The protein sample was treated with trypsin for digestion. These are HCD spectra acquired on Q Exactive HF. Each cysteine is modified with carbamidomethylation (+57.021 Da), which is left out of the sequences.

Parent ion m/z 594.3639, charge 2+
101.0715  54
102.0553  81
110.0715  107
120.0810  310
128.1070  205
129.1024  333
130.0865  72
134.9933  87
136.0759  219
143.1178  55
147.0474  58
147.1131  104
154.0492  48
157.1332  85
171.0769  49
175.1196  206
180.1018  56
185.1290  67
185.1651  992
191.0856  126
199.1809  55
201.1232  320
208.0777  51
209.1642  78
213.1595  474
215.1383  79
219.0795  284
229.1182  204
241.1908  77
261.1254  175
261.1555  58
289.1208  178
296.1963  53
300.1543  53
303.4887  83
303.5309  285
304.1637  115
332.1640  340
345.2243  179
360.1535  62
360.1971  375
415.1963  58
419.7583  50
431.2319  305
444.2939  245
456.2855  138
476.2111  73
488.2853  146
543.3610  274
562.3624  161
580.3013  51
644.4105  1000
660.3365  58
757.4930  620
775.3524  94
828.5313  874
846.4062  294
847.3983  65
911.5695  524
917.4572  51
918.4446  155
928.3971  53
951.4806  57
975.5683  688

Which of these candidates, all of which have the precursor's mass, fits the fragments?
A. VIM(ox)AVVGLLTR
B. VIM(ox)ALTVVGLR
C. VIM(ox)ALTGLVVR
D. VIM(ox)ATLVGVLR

Answer: B
The b and y ion matches total 8 for A, 12 for B, 10 for C and 10 for D.

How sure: confident
Peak assignments: internal-AL-CO = 157.1332; y1 = 175.1196; internal-AL = 185.1290; a2 = 185.1651; internal-M(ox)A-CO = 191.0856; internal-TV = 201.1232; b2 = 213.1595; internal-LT = 215.1383; internal-M(ox)A = 219.0795; internal-IM(ox) = 261.1254; b3-CH4SO = 296.1963; internal-IM(ox)A = 332.1640; y3 = 345.2243; b3 = 360.1971; b4 = 431.2319; y4 = 444.2939; y9-CH4SO^2+ = 456.2855; y9^2+ = 488.2853; y5 = 543.3610; parent-CH4SO^2+ = 562.3624; y6 = 644.4105; y7 = 757.4930; y8 = 828.5313; y9-CH4SO = 911.5695; y9 = 975.5683